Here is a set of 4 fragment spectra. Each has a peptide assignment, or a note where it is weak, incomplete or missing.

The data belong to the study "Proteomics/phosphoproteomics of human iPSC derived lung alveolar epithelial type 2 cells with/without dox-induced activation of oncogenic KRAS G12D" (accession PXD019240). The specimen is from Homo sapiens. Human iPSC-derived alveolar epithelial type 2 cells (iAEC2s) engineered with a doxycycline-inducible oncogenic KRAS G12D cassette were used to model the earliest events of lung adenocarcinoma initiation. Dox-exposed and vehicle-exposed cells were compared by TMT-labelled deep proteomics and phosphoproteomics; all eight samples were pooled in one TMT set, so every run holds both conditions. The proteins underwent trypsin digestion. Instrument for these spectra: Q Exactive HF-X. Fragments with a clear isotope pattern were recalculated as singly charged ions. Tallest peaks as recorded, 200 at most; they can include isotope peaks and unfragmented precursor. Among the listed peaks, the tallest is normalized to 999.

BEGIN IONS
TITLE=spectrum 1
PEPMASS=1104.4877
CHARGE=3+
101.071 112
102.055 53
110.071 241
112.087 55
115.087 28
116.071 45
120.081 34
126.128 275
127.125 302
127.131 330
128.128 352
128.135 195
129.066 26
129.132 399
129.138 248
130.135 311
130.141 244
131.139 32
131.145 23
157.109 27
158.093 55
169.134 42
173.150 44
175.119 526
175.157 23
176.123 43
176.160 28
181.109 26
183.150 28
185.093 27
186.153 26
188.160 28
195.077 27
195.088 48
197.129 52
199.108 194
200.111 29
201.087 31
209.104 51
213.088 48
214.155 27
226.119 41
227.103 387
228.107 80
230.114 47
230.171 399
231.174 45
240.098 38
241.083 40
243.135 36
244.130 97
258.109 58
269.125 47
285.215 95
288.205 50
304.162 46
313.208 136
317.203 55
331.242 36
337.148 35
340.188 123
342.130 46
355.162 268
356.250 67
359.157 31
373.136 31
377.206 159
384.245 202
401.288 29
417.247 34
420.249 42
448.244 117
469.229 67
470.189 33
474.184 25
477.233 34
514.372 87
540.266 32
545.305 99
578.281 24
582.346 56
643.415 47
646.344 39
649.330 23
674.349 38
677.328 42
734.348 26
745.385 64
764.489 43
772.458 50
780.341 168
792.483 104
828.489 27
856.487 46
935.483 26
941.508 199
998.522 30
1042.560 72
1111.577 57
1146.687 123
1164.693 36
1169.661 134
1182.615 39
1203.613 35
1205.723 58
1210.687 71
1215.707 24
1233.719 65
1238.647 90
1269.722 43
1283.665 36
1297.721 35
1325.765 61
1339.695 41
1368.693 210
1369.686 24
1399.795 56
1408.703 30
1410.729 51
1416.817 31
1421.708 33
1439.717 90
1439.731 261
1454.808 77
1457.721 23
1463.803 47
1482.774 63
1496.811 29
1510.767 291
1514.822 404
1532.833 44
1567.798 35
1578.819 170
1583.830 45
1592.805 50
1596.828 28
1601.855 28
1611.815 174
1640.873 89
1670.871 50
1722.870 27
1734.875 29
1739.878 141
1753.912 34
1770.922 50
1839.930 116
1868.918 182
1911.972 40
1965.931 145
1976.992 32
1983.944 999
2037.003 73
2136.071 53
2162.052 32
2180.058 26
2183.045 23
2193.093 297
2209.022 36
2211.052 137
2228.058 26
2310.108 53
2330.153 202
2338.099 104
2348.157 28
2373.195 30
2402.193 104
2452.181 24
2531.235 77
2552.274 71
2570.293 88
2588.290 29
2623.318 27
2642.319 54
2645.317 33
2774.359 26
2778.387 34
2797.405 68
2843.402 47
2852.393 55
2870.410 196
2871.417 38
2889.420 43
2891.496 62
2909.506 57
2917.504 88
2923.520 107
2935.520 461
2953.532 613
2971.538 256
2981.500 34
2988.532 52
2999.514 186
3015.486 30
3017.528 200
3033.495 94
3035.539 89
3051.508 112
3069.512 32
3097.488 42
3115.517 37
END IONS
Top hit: (tmt)-M(ox)APTPIPTRS(ph)PSDS(ph)STAS(ph)TPVAEQIER (15%) or (tmt)-M(ox)APTPIPTRS(ph)PSDSS(ph)TAS(ph)TPVAEQIER (10%) or (tmt)-M(ox)APTPIPTRS(ph)PSDSST(ph)AS(ph)TPVAEQIER (10%) or (tmt)-M(ox)APTPIPTRSPS(ph)DS(ph)STAS(ph)TPVAEQIER (5%)
The site of the modification is ambiguous.
Peak identities, taking the likeliest candidate: 101.071 = imm(Q); 102.055 = imm(E); 112.087 = imm(R-NH3); 126.128 = reporter; 127.125 = reporter; 127.131 = reporter; 128.128 = reporter; 128.135 = reporter; 129.132 = reporter; 129.138 = reporter; 130.135 = reporter; 130.141 = reporter; 131.139 = reporter; 131.145 = reporter; 157.109 = y1-H2O; 158.093 = y1-NH3; 175.119 = y1; 176.123 = y1 M+1; 230.171 = whole tag; 231.174 = whole tag M+1; 304.162 = y2; 377.206 = b1; 384.245 = b2-CH4SO; 417.247 = y3; 420.249 = a2; 448.244 = b2; 582.346 = b4-CH4SO; 646.344 = b4; 674.349 = y5; 745.385 = y6; 792.483 = b6-CH4SO; 828.489 = a6; 856.487 = b6; 941.508 = y8; 1042.560 = y9; 1111.577 = y10-H3PO4; 1146.687 = b9-CH4SO; 1182.615 = y11-H3PO4; 1210.687 = b9; 1283.665 = y12-H3PO4; 1457.721 = b11-NH3; 1463.803 = b12-H3PO4; 1578.819 = b13-H3PO4

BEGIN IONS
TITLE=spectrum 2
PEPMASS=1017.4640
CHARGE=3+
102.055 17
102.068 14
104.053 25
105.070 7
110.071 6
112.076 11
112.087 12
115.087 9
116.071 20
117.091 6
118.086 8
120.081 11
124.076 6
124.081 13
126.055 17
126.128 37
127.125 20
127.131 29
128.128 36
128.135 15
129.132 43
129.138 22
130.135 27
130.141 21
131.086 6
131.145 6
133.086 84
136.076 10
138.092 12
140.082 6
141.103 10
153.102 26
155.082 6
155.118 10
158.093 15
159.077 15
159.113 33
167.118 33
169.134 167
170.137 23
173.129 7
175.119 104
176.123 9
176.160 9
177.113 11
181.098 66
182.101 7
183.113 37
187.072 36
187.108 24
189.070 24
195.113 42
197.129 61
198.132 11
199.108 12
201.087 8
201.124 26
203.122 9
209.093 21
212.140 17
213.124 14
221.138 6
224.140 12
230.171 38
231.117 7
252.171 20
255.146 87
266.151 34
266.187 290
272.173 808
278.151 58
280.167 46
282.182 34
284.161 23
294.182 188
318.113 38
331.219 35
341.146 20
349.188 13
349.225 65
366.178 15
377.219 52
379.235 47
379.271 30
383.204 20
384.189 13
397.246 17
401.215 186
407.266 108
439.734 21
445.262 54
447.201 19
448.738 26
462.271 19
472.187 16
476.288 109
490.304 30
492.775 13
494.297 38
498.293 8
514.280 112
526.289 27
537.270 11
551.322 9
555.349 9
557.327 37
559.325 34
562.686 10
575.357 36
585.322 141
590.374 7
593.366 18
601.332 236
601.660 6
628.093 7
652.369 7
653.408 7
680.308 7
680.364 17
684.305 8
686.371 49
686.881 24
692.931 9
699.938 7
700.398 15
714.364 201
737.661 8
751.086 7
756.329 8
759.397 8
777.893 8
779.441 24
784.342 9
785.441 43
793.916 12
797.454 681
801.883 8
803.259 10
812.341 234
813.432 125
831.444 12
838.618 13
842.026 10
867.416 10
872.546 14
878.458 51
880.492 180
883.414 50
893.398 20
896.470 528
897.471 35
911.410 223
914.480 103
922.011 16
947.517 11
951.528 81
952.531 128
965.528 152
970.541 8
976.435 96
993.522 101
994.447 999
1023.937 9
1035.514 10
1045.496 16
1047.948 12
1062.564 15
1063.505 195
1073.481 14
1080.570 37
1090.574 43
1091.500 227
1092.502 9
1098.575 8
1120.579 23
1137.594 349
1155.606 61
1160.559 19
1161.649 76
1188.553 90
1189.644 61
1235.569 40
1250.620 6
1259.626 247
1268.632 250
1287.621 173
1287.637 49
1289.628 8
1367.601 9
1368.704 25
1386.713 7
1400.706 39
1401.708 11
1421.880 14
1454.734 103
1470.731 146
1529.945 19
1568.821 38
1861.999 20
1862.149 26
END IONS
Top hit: (tmt)-TNS(ph)AEVT(ph)PPVLSVMGEAT(ph)PVSIEPR (99%)
Formula: C119[13C]4H208N30[15N]O50P3S
Peak identities: 102.055 = imm(E); 104.053 = imm(M); 112.087 = imm(R-NH3); 126.128 = reporter; 127.125 = reporter; 127.131 = reporter; 128.128 = reporter; 128.135 = reporter; 129.132 = reporter; 129.138 = reporter; 130.135 = reporter; 130.141 = reporter; 131.145 = reporter; 158.093 = y1-NH3; 159.077 = int. GE-CO; 159.113 = int. SV-CO; 167.118 = int. PP-CO; 169.134 = int. PV-CO; 170.137 = int. PV-CO M+1; 173.129 = int. LS-CO; 175.119 = y1; 176.123 = y1 M+1; 183.113 = int. LS-H2O; 187.072 = int. GE; 187.108 = int. SV; 189.070 = int. MG; 195.113 = int. PP; 197.129 = int. PV; 198.132 = int. PV M+1; 201.087 = int. AE; 201.124 = int. LS; 203.122 = int. VM-CO; 230.171 = whole tag; 231.117 = int. VM; 255.146 = y2-NH3; 266.151 = int. PVS-H2O; 272.173 = y2; 284.161 = int. PVS; 294.182 = int. PPV; 318.113 = int. MGE; 331.219 = b1; 383.204 = y3-H2O; 384.189 = y3-NH3; 397.246 = int. PVLS; 401.215 = y3; 407.266 = int. PPVL; 445.262 = b2; 494.297 = int. PPVLS; 514.280 = b3-H3PO4; 526.289 = int. PVSIE; 585.322 = b4-H3PO4; 593.366 = int. PPVLSV; 601.332 = y5; 700.398 = y6; 714.364 = b5-H3PO4; 779.441 = y7-H2O; 784.342 = a5; 797.454 = y7; 812.341 = b5; 813.432 = b6-H3PO4; 880.492 = y8-H3PO4; 883.414 = a6; 893.398 = b6-H2O; 911.410 = b6; 951.528 = y9-H3PO4; 994.447 = b7-H3PO4; 1080.570 = y10-H3PO4; 1091.500 = b8-H3PO4; 1092.502 = b8-H3PO4 M+1; 1137.594 = y11-H3PO4; 1188.553 = b9-H3PO4; 1235.569 = y11; 1268.632 = y12-H3PO4; 1287.621 = b10-H3PO4; 1400.706 = b11-H3PO4; 1401.708 = b11-H3PO4 M+1; 1454.734 = y14-H3PO4

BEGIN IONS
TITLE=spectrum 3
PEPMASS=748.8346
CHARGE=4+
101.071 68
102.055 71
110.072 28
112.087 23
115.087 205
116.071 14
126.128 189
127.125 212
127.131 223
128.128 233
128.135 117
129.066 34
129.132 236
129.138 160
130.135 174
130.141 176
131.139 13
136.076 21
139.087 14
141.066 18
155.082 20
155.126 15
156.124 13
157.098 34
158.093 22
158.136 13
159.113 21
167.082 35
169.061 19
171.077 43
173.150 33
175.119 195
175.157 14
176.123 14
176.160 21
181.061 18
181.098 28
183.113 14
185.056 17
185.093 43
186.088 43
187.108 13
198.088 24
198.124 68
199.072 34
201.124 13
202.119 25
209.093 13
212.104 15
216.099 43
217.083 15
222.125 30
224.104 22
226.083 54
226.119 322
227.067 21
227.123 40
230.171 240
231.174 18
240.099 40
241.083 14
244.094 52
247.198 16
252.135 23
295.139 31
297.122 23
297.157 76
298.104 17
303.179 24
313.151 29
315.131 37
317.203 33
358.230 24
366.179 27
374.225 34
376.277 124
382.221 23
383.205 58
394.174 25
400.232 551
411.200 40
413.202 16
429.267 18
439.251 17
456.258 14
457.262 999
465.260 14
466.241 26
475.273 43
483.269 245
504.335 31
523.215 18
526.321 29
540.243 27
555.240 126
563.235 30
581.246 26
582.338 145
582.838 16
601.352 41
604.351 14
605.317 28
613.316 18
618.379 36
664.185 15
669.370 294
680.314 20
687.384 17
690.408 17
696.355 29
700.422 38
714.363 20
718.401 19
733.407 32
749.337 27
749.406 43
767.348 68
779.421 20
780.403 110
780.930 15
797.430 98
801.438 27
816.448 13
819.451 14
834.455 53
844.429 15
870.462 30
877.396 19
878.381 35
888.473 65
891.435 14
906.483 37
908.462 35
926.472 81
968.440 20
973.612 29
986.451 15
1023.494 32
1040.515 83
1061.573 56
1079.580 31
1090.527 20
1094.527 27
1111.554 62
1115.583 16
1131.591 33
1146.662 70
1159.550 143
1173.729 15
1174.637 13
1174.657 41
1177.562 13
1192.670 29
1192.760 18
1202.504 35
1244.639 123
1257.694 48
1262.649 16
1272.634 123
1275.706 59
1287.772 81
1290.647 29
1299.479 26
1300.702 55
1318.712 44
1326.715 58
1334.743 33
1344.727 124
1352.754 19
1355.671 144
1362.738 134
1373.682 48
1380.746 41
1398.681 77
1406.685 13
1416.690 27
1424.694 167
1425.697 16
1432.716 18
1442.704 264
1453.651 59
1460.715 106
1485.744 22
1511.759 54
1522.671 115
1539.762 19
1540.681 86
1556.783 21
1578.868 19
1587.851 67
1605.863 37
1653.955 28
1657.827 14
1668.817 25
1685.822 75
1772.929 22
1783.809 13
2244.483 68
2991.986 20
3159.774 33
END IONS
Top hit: (tmt)-SGT(ph)PPRQGSITS(ph)PQANEQSVT(ph)PQR (65%) or (tmt)-SGT(ph)PPRQGSIT(ph)SPQANEQSVT(ph)PQR (25%)
The site of the modification is ambiguous.
Peak identities, taking the likeliest candidate: 101.071 = imm(Q); 102.055 = imm(E); 112.087 = imm(R-NH3); 126.128 = reporter; 127.125 = reporter; 127.131 = reporter; 128.128 = reporter; 128.135 = reporter; 129.132 = reporter; 129.138 = reporter; 130.135 = reporter; 130.141 = reporter; 131.139 = reporter; 158.093 = y1-NH3; 159.113 = int. SV-CO; 175.119 = y1; 176.123 = y1 M+1; 183.113 = int. SI-H2O; 186.088 = int. QG; 187.108 = int. SV; 198.088 = int. QS-H2O; 198.124 = int. PQ-CO; 201.124 = int. SI; 216.099 = int. QS; 226.083 = int. NE-H2O; 226.119 = int. PQ; 227.123 = int. PQ M+1; 230.171 = whole tag; 231.174 = whole tag M+1; 244.094 = int. NE; 297.122 = int. ANE-H2O; 297.157 = int. PQA; 303.179 = y2; 315.131 = int. ANE; 317.203 = b1; 374.225 = b2; 382.221 = y3-H2O; 383.205 = y3-NH3; 400.232 = y3; 411.200 = int. PQAN; 457.262 = b3-H3PO4; 483.269 = y4-H3PO4; 540.243 = int. PQANE; 555.240 = b3; 563.235 = y4-H2O; 581.246 = y4; 582.338 = y5-H3PO4; 669.370 = y6-H3PO4; 680.314 = y5; 696.355 = b11^2; 767.348 = y6; 797.430 = y7-H3PO4; 877.396 = y7-H2O; 878.381 = y7-NH3; 926.472 = y8-H3PO4; 1040.515 = y9-H3PO4; 1079.580 = b9-H3PO4; 1090.527 = b8; 1111.554 = y10-H3PO4; 1159.550 = b9-H2O; 1177.562 = b9; 1192.670 = b10-H3PO4; 1262.649 = a10; 1272.634 = b10-H2O; 1290.647 = b10; 1373.682 = b11-H2O; 1460.715 = b12-H3PO4; 1540.681 = b12-H2O; 1685.822 = b14-H3PO4; 1783.809 = b14

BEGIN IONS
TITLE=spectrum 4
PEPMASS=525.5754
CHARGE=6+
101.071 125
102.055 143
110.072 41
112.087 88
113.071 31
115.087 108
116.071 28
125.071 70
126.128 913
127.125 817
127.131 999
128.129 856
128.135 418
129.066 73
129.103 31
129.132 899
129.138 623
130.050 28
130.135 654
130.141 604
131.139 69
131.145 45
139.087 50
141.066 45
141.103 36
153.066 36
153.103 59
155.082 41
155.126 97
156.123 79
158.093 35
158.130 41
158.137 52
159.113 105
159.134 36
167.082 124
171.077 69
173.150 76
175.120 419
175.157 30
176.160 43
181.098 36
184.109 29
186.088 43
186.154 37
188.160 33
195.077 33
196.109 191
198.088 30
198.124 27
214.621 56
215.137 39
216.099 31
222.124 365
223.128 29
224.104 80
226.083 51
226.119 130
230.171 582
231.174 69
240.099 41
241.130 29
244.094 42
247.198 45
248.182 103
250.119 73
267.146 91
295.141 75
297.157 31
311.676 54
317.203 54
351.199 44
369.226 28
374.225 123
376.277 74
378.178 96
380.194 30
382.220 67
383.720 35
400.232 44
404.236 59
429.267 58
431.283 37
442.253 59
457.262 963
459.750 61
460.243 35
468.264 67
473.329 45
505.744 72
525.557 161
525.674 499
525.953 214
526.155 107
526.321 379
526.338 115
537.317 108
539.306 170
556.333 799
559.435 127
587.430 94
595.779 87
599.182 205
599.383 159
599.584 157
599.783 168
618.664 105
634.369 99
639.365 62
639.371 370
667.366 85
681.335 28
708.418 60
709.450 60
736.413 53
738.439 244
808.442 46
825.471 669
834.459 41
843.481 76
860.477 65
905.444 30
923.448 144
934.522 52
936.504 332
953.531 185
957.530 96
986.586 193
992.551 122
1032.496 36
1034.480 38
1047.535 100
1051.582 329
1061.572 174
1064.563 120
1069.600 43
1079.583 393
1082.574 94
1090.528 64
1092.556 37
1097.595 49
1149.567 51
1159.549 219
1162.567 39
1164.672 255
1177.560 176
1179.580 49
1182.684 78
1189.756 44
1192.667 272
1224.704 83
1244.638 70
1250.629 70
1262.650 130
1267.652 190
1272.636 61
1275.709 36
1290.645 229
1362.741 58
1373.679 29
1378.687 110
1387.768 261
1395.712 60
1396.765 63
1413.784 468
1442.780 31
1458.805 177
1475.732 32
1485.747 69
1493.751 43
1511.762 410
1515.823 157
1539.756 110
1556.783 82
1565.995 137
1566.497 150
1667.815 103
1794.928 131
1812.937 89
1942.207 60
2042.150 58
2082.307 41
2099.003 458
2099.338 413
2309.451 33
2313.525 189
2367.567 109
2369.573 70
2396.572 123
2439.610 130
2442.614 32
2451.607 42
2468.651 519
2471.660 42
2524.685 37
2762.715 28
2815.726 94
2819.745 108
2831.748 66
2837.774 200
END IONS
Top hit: (tmt)-SGT(ph)PPRQGSITS(ph)PQANEQSVT(ph)PQRR (90%) or (tmt)-SGT(ph)PPRQGSIT(ph)SPQANEQSVT(ph)PQRR (5%)
The site of the modification is ambiguous.
Formula: C117[13C]4H206N40[15N]O51P3
Peak identities, taking the likeliest candidate: 101.071 = imm(Q); 102.055 = imm(E); 112.087 = imm(R-NH3); 126.128 = reporter; 127.125 = reporter; 127.131 = reporter; 128.129 = reporter; 128.135 = reporter; 129.132 = reporter; 129.138 = reporter; 130.135 = reporter; 130.141 = reporter; 131.139 = reporter; 131.145 = reporter; 158.093 = y1-NH3; 175.120 = y1; 230.171 = whole tag; 231.174 = whole tag M+1; 297.157 = int. PQA; 317.203 = b1; 374.225 = b2; 382.220 = int. PRQ; 404.236 = b6-H3PO4^2; 442.253 = y3-NH3; 457.262 = b3-H3PO4; 468.264 = b7-H3PO4^2; 539.306 = y4-NH3; 556.333 = y4; 639.371 = y5-H3PO4; 738.439 = y6-H3PO4; 825.471 = y7-H3PO4; 905.444 = b6; 923.448 = y7; 953.531 = y8-H3PO4; 992.551 = b8-H3PO4; 1034.480 = y8-NH3; 1079.583 = b9-H3PO4; 1082.574 = y9-H3PO4; 1090.528 = b8; 1149.567 = a9; 1159.549 = b9-H2O; 1177.560 = b9; 1192.667 = b10-H3PO4; 1262.650 = a10; 1267.652 = y11-H3PO4; 1272.636 = b10-H2O; 1290.645 = b10; 1373.679 = b11-H2O; 1395.712 = y12-H3PO4